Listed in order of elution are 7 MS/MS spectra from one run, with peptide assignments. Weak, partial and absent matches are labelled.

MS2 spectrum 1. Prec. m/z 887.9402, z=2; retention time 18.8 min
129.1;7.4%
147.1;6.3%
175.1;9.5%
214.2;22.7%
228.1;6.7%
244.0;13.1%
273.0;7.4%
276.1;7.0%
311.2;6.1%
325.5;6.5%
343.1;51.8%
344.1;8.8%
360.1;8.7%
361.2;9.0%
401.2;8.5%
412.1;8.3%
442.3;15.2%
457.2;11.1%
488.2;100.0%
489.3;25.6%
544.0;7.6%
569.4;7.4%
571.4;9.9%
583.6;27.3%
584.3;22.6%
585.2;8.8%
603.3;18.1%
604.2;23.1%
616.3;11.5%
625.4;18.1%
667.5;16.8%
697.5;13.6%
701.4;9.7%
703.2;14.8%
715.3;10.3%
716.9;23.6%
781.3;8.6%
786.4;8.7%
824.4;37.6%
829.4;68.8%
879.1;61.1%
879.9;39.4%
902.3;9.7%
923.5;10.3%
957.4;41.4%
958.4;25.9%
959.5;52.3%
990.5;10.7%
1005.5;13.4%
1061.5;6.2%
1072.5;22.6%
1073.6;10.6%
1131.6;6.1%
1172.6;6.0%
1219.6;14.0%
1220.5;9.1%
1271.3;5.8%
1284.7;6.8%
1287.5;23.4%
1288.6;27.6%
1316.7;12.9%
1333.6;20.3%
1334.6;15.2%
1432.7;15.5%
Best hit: VNEVNFDKPEN[+0.9840]ARNK, 0.65; alternatively VNEVNFDKPENARN[+0.9840]K, 0.25; alternatively VNEVNFDKPENAR[+0.9840]NK, 0.05
Positional isomers that this scan does not fully resolve.
Assignments (best match):
129.1;7.4% [y1-H2O]
147.1;6.3% [y1]
175.1;9.5% [?]
214.2;22.7% [b2]
228.1;6.7% [?]
244.0;13.1% [y2-NH3]
273.0;7.4% [?]
276.1;7.0% [?]
311.2;6.1% [?]
325.5;6.5% [?]
343.1;51.8% [b3]
344.1;8.8% [?]
360.1;8.7% [?]
361.2;9.0% [?]
401.2;8.5% [?]
412.1;8.3% [?]
442.3;15.2% [b4]
457.2;11.1% [?]
488.2;100.0% [y4]
489.3;25.6% [y4 M+1]
544.0;7.6% [?]
569.4;7.4% [?]
571.4;9.9% [?]
583.6;27.3% [?]
584.3;22.6% [?]
585.2;8.8% [?]
603.3;18.1% [y5]
604.2;23.1% [?]
616.3;11.5% [?]
625.4;18.1% [?]
667.5;16.8% [y11 2+]
697.5;13.6% [?]
701.4;9.7% [?]
703.2;14.8% [b6]
715.3;10.3% [y6-NH3]
716.9;23.6% [y12 2+]
781.3;8.6% [y13 2+]
786.4;8.7% [?]
824.4;37.6% [?]
829.4;68.8% [y7]
879.1;61.1% [precursor-H2O 2+]
879.9;39.4% [?]
902.3;9.7% [?]
923.5;10.3% [?]
957.4;41.4% [y8]
958.4;25.9% [y8 M+1]
959.5;52.3% [?]
990.5;10.7% [?]
1005.5;13.4% [?]
1061.5;6.2% [?]
1072.5;22.6% [y9]
1073.6;10.6% [y9 M+1]
1131.6;6.1% [?]
1172.6;6.0% [b10]
1219.6;14.0% [y10]
1220.5;9.1% [y10 M+1]
1271.3;5.8% [?]
1284.7;6.8% [?]
1287.5;23.4% [b11]
1288.6;27.6% [?]
1316.7;12.9% [y11-NH3]
1333.6;20.3% [y11]
1334.6;15.2% [y11 M+1]
1432.7;15.5% [y12]

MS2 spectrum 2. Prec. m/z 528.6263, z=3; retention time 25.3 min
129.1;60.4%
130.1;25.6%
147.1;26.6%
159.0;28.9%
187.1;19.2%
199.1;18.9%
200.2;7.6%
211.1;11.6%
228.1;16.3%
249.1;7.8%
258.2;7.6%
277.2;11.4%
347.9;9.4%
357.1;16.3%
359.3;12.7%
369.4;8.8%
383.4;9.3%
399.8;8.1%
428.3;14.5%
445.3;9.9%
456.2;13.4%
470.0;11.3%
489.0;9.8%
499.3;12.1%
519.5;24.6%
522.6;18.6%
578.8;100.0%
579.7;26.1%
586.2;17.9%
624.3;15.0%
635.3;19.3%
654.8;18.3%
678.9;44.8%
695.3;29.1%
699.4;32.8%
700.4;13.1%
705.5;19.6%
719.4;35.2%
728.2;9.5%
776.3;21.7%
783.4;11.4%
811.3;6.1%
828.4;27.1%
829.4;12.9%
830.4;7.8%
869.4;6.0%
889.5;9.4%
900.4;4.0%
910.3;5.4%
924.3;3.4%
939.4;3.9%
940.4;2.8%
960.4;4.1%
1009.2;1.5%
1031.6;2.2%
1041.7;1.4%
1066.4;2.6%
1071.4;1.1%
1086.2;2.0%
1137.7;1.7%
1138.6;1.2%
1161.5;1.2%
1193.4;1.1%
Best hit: AREVPAAIQK[+42.0106]AMEK, 0.45
Assignments:
129.1;60.4% [y1-H2O]
130.1;25.6% [?]
147.1;26.6% [y1]
159.0;28.9% [?]
187.1;19.2% [?]
199.1;18.9% [?]
200.2;7.6% [?]
211.1;11.6% [b2-NH3]
228.1;16.3% [b2]
249.1;7.8% [?]
258.2;7.6% [y2-H2O]
277.2;11.4% [b5 2+]
347.9;9.4% [?]
357.1;16.3% [b3]
359.3;12.7% [?]
369.4;8.8% [?]
383.4;9.3% [?]
399.8;8.1% [?]
428.3;14.5% [a4]
445.3;9.9% [y7 2+]
456.2;13.4% [b4]
470.0;11.3% [?]
489.0;9.8% [?]
499.3;12.1% [?]
519.5;24.6% [?]
522.6;18.6% [precursor-H2O 3+]
578.8;100.0% [?]
579.7;26.1% [?]
586.2;17.9% [?]
624.3;15.0% [b6]
635.3;19.3% [?]
654.8;18.3% [b12 2+]
678.9;44.8% [y12 2+]
695.3;29.1% [b7]
699.4;32.8% [?]
700.4;13.1% [?]
705.5;19.6% [?]
719.4;35.2% [b13 2+]
728.2;9.5% [?]
776.3;21.7% [y6]
783.4;11.4% [?]
811.3;6.1% [?]
828.4;27.1% [?]
829.4;12.9% [?]
830.4;7.8% [?]
869.4;6.0% [?]
889.5;9.4% [y7]
900.4;4.0% [?]
910.3;5.4% [?]
924.3;3.4% [?]
939.4;3.9% [?]
940.4;2.8% [?]
960.4;4.1% [y8]
1009.2;1.5% [?]
1031.6;2.2% [y9]
1041.7;1.4% [?]
1066.4;2.6% [?]
1071.4;1.1% [?]
1086.2;2.0% [?]
1137.7;1.7% [?]
1138.6;1.2% [?]
1161.5;1.2% [?]
1193.4;1.1% [?]

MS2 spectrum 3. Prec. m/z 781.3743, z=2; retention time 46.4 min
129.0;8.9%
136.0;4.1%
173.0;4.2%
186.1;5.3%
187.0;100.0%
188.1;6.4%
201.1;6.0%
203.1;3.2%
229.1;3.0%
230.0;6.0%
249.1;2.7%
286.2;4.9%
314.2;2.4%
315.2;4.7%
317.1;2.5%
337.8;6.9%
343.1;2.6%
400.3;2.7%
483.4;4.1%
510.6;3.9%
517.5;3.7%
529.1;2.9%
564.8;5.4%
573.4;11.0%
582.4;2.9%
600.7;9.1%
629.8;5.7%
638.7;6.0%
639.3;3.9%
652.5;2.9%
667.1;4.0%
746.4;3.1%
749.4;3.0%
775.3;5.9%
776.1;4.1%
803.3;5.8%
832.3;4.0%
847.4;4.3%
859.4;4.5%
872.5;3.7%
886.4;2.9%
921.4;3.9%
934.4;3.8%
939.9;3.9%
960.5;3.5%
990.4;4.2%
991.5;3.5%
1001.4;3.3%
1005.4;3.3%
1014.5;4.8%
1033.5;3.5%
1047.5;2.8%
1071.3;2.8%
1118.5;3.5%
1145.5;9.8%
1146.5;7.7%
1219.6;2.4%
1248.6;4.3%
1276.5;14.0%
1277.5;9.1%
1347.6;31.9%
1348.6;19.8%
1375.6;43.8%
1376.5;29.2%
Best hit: GGDLGEFRQGQMVPA, 0.99
Assignments:
129.0;8.9% [?]
136.0;4.1% [?]
173.0;4.2% [?]
186.1;5.3% [?]
187.0;100.0% [y2]
188.1;6.4% [?]
201.1;6.0% [?]
203.1;3.2% [?]
229.1;3.0% [?]
230.0;6.0% [b3]
249.1;2.7% [?]
286.2;4.9% [y3]
314.2;2.4% [?]
315.2;4.7% [a4]
317.1;2.5% [?]
337.8;6.9% [?]
343.1;2.6% [b4]
400.3;2.7% [?]
483.4;4.1% [?]
510.6;3.9% [?]
517.5;3.7% [?]
529.1;2.9% [b6]
564.8;5.4% [?]
573.4;11.0% [?]
582.4;2.9% [?]
600.7;9.1% [?]
629.8;5.7% [?]
638.7;6.0% [?]
639.3;3.9% [?]
652.5;2.9% [?]
667.1;4.0% [?]
746.4;3.1% [?]
749.4;3.0% [?]
775.3;5.9% [?]
776.1;4.1% [?]
803.3;5.8% [?]
832.3;4.0% [b8]
847.4;4.3% [?]
859.4;4.5% [?]
872.5;3.7% [?]
886.4;2.9% [y8]
921.4;3.9% [?]
934.4;3.8% [?]
939.9;3.9% [?]
960.5;3.5% [b9]
990.4;4.2% [?]
991.5;3.5% [?]
1001.4;3.3% [?]
1005.4;3.3% [?]
1014.5;4.8% [?]
1033.5;3.5% [y9]
1047.5;2.8% [?]
1071.3;2.8% [?]
1118.5;3.5% [?]
1145.5;9.8% [b11]
1146.5;7.7% [b11 M+1]
1219.6;2.4% [y11]
1248.6;4.3% [a12]
1276.5;14.0% [b12]
1277.5;9.1% [b12 M+1]
1347.6;31.9% [a13]
1348.6;19.8% [?]
1375.6;43.8% [b13]
1376.5;29.2% [b13 M+1]

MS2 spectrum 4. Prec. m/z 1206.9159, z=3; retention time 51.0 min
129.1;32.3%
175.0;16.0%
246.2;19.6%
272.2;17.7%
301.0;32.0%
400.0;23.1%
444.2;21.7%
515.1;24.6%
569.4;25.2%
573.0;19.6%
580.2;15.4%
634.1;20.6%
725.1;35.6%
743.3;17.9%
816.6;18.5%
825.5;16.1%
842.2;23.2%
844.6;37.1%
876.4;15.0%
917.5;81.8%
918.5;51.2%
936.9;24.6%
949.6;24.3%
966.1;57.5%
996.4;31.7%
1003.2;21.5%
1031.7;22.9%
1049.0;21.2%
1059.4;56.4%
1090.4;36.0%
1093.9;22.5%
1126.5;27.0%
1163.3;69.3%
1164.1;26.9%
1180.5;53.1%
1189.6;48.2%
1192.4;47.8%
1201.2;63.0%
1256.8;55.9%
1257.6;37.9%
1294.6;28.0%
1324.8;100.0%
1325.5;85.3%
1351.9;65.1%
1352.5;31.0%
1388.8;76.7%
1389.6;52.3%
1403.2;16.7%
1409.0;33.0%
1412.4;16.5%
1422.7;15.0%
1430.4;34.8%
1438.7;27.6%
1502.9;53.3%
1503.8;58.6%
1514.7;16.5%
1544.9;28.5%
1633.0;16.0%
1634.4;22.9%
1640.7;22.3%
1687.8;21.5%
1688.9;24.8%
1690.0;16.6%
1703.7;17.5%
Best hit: TLNDAVEVKHADNTLTFGPRDGYADGWAQAGTAR with an M+1 precursor, 0.30; alternatively TLNDAVEVKHADN[+0.9840]TLTFGPRDGYADGWAQAGTAR, 0.20; alternatively TLNDAVEVKHADNTLTFGPRDGYADGWAQ[+0.9840]AGTAR, 0.20
Assignments (best match):
129.1;32.3% [?]
175.0;16.0% [y1]
246.2;19.6% [y2]
272.2;17.7% [?]
301.0;32.0% [a3]
400.0;23.1% [?]
444.2;21.7% [b4]
515.1;24.6% [b5]
569.4;25.2% [?]
573.0;19.6% [?]
580.2;15.4% [?]
634.1;20.6% [y12 2+]
725.1;35.6% [?]
743.3;17.9% [b7]
816.6;18.5% [?]
825.5;16.1% [b8-NH3]
842.2;23.2% [b8 or y8-H2O]
844.6;37.1% [?]
876.4;15.0% [?]
917.5;81.8% [y9]
918.5;51.2% [y9 M+1]
936.9;24.6% [?]
949.6;24.3% [?]
966.1;57.5% [?]
996.4;31.7% [?]
1003.2;21.5% [?]
1031.7;22.9% [?]
1049.0;21.2% [?]
1059.4;56.4% [?]
1090.4;36.0% [b20 2+]
1093.9;22.5% [?]
1126.5;27.0% [?]
1163.3;69.3% [y22 2+]
1164.1;26.9% [?]
1180.5;53.1% [?]
1189.6;48.2% [?]
1192.4;47.8% [?]
1201.2;63.0% [?]
1256.8;55.9% [?]
1257.6;37.9% [?]
1294.6;28.0% [?]
1324.8;100.0% [y25 2+]
1325.5;85.3% [?]
1351.9;65.1% [?]
1352.5;31.0% [?]
1388.8;76.7% [y26 2+]
1389.6;52.3% [?]
1403.2;16.7% [?]
1409.0;33.0% [?]
1412.4;16.5% [?]
1422.7;15.0% [?]
1430.4;34.8% [?]
1438.7;27.6% [y14]
1502.9;53.3% [y28 2+]
1503.8;58.6% [?]
1514.7;16.5% [?]
1544.9;28.5% [?]
1633.0;16.0% [?]
1634.4;22.9% [?]
1640.7;22.3% [?]
1687.8;21.5% [?]
1688.9;24.8% [?]
1690.0;16.6% [?]
1703.7;17.5% [?]

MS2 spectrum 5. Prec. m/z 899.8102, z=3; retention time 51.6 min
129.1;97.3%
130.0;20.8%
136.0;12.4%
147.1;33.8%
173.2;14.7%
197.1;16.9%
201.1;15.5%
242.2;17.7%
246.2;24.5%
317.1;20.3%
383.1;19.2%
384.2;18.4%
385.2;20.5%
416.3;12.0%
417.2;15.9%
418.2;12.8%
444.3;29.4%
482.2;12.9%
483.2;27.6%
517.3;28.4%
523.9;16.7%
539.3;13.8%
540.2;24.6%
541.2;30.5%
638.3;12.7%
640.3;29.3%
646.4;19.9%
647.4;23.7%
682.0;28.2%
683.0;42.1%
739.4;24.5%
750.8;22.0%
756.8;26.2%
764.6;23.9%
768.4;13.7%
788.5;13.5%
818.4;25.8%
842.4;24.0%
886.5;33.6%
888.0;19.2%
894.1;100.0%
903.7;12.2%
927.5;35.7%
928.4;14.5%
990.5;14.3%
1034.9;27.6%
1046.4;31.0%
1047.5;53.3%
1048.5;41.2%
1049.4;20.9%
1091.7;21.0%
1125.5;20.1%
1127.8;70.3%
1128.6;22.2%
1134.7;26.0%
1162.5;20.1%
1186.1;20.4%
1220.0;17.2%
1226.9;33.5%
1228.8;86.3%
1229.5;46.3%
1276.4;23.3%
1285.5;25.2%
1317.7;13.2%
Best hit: KISN[+0.9840]GEGVERVFQTHSPVVDSIAVK, 0.90
Assignments:
129.1;97.3% [y1-H2O]
130.0;20.8% [?]
136.0;12.4% [?]
147.1;33.8% [y1]
173.2;14.7% [?]
197.1;16.9% [?]
201.1;15.5% [?]
242.2;17.7% [b2]
246.2;24.5% [y2]
317.1;20.3% [y3]
383.1;19.2% [?]
384.2;18.4% [?]
385.2;20.5% [?]
416.3;12.0% [?]
417.2;15.9% [?]
418.2;12.8% [?]
444.3;29.4% [b4]
482.2;12.9% [?]
483.2;27.6% [b5-H2O]
517.3;28.4% [y5]
523.9;16.7% [?]
539.3;13.8% [?]
540.2;24.6% [?]
541.2;30.5% [?]
638.3;12.7% [y17 3+]
640.3;29.3% [?]
646.4;19.9% [?]
647.4;23.7% [?]
682.0;28.2% [y13-H2O 2+]
683.0;42.1% [?]
739.4;24.5% [?]
750.8;22.0% [?]
756.8;26.2% [b21 3+]
764.6;23.9% [y14 2+]
768.4;13.7% [b8-H2O]
788.5;13.5% [?]
818.4;25.8% [b23 3+]
842.4;24.0% [b15 2+]
886.5;33.6% [?]
888.0;19.2% [?]
894.1;100.0% [precursor-H2O 3+]
903.7;12.2% [?]
927.5;35.7% [y9]
928.4;14.5% [y9 M+1]
990.5;14.3% [?]
1034.9;27.6% [y19 2+]
1046.4;31.0% [?]
1047.5;53.3% [?]
1048.5;41.2% [?]
1049.4;20.9% [?]
1091.7;21.0% [?]
1125.5;20.1% [b21-H2O 2+]
1127.8;70.3% [y21 2+]
1128.6;22.2% [?]
1134.7;26.0% [b21 2+ or y11-NH3]
1162.5;20.1% [?]
1186.1;20.4% [?]
1220.0;17.2% [?]
1226.9;33.5% [b23 2+]
1228.8;86.3% [y23 2+]
1229.5;46.3% [?]
1276.4;23.3% [b24 2+ or y24-H2O 2+]
1285.5;25.2% [y24 2+]
1317.7;13.2% [b12]

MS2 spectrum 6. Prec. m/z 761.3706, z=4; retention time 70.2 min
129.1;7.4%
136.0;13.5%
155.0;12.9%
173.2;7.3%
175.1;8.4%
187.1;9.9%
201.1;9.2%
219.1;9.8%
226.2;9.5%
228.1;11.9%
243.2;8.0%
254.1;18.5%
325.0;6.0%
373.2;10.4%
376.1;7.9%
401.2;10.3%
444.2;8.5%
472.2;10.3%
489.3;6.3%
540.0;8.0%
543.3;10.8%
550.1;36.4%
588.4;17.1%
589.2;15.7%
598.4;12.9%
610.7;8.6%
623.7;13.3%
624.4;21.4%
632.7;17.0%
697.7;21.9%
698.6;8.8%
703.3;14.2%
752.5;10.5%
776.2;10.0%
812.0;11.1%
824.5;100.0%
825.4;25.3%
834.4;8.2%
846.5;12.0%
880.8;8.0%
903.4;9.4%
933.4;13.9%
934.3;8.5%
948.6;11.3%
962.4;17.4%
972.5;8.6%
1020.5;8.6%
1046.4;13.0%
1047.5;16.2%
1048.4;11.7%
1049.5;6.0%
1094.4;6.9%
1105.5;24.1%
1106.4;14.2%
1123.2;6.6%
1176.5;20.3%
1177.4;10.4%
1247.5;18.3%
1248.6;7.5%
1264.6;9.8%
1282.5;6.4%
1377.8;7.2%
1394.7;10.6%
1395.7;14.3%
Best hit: VQSGIHGN[+0.9840]ATQTSIPGVFAAGDVMDHIYR, 0.50; alternatively VQSGIHGNATQ[+0.9840]TSIPGVFAAGDVMDHIYR, 0.25; alternatively VQ[+0.9840]SGIHGNATQTSIPGVFAAGDVMDHIYR, 0.10
Positional isomers that this scan does not fully resolve.
Assignments (best match):
129.1;7.4% [?]
136.0;13.5% [imm(Y)]
155.0;12.9% [?]
173.2;7.3% [?]
175.1;8.4% [y1]
187.1;9.9% [?]
201.1;9.2% [?]
219.1;9.8% [?]
226.2;9.5% [y3 2+]
228.1;11.9% [b2]
243.2;8.0% [?]
254.1;18.5% [?]
325.0;6.0% [?]
373.2;10.4% [?]
376.1;7.9% [?]
401.2;10.3% [?]
444.2;8.5% [?]
472.2;10.3% [?]
489.3;6.3% [?]
540.0;8.0% [?]
543.3;10.8% [?]
550.1;36.4% [y15 3+]
588.4;17.1% [y4]
589.2;15.7% [?]
598.4;12.9% [b12 2+]
610.7;8.6% [?]
623.7;13.3% [?]
624.4;21.4% [y11 2+]
632.7;17.0% [?]
697.7;21.9% [?]
698.6;8.8% [?]
703.3;14.2% [y5]
752.5;10.5% [?]
776.2;10.0% [y14 2+]
812.0;11.1% [?]
824.5;100.0% [y15 2+]
825.4;25.3% [?]
834.4;8.2% [y6]
846.5;12.0% [?]
880.8;8.0% [y16 2+]
903.4;9.4% [?]
933.4;13.9% [y7]
934.3;8.5% [y7 M+1]
948.6;11.3% [?]
962.4;17.4% [?]
972.5;8.6% [?]
1020.5;8.6% [?]
1046.4;13.0% [?]
1047.5;16.2% [?]
1048.4;11.7% [y8]
1049.5;6.0% [y8 M+1]
1094.4;6.9% [b11]
1105.5;24.1% [y9]
1106.4;14.2% [y9 M+1]
1123.2;6.6% [?]
1176.5;20.3% [y10]
1177.4;10.4% [y10 M+1]
1247.5;18.3% [y11]
1248.6;7.5% [y11 M+1]
1264.6;9.8% [b13-H2O]
1282.5;6.4% [b13]
1377.8;7.2% [?]
1394.7;10.6% [y12]
1395.7;14.3% [b14]

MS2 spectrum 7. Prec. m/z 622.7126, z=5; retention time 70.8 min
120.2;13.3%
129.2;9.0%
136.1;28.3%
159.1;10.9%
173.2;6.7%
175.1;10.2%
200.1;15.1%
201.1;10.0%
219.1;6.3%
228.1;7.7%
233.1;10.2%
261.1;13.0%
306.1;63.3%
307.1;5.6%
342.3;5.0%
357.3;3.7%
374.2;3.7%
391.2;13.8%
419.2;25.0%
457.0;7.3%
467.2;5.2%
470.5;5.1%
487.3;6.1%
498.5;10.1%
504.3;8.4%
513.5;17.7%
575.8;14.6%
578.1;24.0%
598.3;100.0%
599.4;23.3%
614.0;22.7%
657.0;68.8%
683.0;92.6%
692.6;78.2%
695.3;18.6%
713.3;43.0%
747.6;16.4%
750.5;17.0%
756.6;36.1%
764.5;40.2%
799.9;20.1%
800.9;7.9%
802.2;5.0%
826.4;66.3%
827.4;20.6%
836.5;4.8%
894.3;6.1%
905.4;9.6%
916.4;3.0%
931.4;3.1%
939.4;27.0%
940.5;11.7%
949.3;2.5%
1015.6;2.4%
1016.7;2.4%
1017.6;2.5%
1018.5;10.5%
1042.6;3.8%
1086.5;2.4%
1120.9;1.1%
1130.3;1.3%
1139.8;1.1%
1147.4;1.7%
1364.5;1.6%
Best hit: not identified

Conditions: Proteins were digested with trypsin. Setup: Orbitrap Fusion, HCD. Low-resolution MS/MS; allow 0.5 m/z on fragment masses.